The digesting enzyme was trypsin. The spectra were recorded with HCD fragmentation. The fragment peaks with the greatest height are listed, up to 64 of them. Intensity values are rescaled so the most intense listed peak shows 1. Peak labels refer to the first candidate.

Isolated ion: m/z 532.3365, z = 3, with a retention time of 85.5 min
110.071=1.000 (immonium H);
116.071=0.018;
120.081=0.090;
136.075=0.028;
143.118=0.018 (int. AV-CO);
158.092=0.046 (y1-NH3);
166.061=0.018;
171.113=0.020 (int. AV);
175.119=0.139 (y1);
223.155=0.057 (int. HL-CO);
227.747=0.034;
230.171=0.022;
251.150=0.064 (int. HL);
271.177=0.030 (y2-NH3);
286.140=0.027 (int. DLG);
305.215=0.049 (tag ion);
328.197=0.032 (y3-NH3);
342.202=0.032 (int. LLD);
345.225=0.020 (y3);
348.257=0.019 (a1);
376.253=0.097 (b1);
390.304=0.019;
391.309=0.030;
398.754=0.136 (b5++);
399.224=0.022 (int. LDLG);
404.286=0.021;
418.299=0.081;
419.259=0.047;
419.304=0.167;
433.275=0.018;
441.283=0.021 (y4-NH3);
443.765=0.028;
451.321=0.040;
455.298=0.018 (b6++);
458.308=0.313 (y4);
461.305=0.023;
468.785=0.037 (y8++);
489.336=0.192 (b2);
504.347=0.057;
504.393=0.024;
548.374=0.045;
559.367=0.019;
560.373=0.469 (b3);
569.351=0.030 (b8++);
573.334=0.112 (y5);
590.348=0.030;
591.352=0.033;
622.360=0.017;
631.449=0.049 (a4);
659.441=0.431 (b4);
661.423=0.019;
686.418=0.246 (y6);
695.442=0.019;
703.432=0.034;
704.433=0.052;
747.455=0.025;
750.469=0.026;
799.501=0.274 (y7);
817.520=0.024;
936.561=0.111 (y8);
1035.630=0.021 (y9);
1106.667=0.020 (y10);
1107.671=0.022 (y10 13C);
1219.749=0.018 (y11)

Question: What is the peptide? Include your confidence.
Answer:
1. [TMTpro]-ALAVHLLDLGLR, probability 0.99